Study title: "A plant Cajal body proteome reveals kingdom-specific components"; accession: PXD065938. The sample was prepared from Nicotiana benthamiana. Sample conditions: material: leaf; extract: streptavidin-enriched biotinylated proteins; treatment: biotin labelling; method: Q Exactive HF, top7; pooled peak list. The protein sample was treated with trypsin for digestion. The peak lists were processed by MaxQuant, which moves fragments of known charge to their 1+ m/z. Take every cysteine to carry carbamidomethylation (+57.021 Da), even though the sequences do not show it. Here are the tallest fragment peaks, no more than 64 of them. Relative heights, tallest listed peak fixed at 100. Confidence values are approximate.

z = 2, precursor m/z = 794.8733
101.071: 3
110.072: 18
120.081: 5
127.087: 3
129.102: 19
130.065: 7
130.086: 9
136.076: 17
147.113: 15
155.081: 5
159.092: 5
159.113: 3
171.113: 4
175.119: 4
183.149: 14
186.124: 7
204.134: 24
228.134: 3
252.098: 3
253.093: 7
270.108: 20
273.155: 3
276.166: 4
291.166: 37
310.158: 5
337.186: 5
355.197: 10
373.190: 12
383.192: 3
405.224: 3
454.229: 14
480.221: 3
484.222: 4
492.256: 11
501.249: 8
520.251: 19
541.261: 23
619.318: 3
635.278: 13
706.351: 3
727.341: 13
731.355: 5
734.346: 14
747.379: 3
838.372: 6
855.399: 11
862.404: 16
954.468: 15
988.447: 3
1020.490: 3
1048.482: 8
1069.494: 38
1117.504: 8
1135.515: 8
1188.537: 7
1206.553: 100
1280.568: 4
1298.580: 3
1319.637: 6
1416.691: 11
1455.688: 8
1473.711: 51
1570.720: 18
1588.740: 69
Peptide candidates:
  DGPIHDVQWSYSGK [0.99]
Formula: C71H101N19O23
Matched intensity: 88%
Backbone bonds with an ion: 13 of 13
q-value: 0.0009
Peak assignments:
101.071: 3 = Q immonium
110.072: 18 = H immonium
120.081: 5 = unknown
127.087: 3 = int GP-CO
129.102: 19 = y1-H2O
130.065: 7 = unknown
130.086: 9 = y1-NH3
136.076: 17 = Y immonium
147.113: 15 = y1
155.081: 5 = int GP
159.092: 5 = W immonium
159.113: 3 = unknown
171.113: 4 = unknown
175.119: 4 = unknown
183.149: 14 = unknown
186.124: 7 = y2-H2O
204.134: 24 = y2
228.134: 3 = int VQ
252.098: 3 = b3-H2O
253.093: 7 = int HD
270.108: 20 = b3
273.155: 3 = y3-H2O
276.166: 4 = unknown
291.166: 37 = y3
310.158: 5 = unknown
337.186: 5 = unknown
355.197: 10 = a4
373.190: 12 = unknown
383.192: 3 = b4
405.224: 3 = int GPIH
454.229: 14 = y4
480.221: 3 = int HDVQ
484.222: 4 = unknown
492.256: 11 = a5
501.249: 8 = int VQWS
520.251: 19 = b5
541.261: 23 = y5
619.318: 3 = unknown
635.278: 13 = b6
706.351: 3 = a7
727.341: 13 = y6
731.355: 5 = unknown
734.346: 14 = b7
747.379: 3 = unknown
838.372: 6 = y7-NH3
855.399: 11 = y7
862.404: 16 = b8
954.468: 15 = y8
988.447: 3 = unknown
1020.490: 3 = a9
1048.482: 8 = b9
1069.494: 38 = y9
1117.504: 8 = b10-H2O
1135.515: 8 = b10
1188.537: 7 = y10-H2O
1206.553: 100 = y10
1280.568: 4 = b11-H2O
1298.580: 3 = b11
1319.637: 6 = y11
1416.691: 11 = y12
1455.688: 8 = y13-H2O
1473.711: 51 = y13
1570.720: 18 = unknown
1588.740: 69 = parent